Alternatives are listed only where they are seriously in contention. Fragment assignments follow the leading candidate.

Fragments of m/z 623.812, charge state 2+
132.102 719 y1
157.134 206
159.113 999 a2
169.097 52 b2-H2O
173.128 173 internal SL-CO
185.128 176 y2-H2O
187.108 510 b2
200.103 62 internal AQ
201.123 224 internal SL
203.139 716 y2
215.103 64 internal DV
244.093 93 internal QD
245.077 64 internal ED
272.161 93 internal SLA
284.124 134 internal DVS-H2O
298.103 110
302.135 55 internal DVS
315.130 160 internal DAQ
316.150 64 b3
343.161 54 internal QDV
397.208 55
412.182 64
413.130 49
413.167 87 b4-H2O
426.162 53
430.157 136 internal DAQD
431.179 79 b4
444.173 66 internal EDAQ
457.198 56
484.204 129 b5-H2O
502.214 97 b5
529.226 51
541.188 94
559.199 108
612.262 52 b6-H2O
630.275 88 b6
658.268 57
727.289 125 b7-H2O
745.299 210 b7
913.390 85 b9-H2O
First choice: SVEDAQDVSLAL (very high, 99%)
PTMs: none | Formula: C52H87N13O22 | Calculated mass: 1245.6089 Da | Explained intensity: 86% | Cleavages seen: 8 of 11 | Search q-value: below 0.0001 | Neutral mass: 1245.609 Da | Termini: one end was not made by the enzyme

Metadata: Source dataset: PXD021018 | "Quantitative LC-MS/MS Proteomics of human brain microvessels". Material from Homo sapiens was analysed. Recorded for this sample: material: brain microvessels; extract: tryptic peptides (FASP). Proteins were cut into peptides with trypsin. The measurements used Q Exactive HF as the mass spectrometer and HCD for fragmentation.